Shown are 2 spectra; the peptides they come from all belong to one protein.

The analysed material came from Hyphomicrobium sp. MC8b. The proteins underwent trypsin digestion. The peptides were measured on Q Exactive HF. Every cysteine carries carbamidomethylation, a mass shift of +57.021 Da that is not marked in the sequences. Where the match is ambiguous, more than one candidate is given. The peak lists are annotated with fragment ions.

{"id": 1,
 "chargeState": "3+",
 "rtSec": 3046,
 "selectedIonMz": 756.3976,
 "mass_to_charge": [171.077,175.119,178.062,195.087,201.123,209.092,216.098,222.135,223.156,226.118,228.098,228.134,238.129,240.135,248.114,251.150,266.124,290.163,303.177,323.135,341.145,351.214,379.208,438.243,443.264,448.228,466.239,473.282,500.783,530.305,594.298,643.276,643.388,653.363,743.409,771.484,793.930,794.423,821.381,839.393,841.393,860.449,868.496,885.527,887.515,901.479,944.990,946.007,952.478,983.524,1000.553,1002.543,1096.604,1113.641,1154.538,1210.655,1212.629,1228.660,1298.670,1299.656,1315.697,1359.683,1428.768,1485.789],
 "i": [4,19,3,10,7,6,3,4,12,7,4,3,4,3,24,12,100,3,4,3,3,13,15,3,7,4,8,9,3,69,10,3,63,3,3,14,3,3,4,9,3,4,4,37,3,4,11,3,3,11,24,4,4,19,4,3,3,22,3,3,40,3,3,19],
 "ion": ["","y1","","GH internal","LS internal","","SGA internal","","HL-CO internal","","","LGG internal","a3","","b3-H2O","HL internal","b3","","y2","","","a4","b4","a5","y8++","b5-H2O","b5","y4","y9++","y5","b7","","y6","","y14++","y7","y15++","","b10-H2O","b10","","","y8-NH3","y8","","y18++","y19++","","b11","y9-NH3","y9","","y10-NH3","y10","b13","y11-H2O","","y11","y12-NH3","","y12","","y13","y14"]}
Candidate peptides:
1) AGHLSGASTGLSDLDNKLGGLQR (prob. 0.99)

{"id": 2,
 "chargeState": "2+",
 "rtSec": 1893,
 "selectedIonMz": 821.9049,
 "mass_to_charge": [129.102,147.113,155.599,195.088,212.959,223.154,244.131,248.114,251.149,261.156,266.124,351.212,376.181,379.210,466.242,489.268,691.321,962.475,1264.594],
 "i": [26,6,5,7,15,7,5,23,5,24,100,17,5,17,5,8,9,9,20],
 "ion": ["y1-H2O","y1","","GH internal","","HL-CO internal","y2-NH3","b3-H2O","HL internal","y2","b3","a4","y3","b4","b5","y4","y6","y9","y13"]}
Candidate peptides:
1) AGHLSGASTGLSDLDNK (prob. 0.99)

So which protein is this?
Replicative DNA helicase (SAMN04488557_3983, A0A1I7NWA2, Hyphomicrobium facile).

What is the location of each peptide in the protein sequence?
AGHLSGASTGLSDLDNK (217-233), AGHLSGASTGLSDLDNKLGGLQR (217-239).

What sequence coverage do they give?
They cover 4% of the protein, 23 of its 519 residues.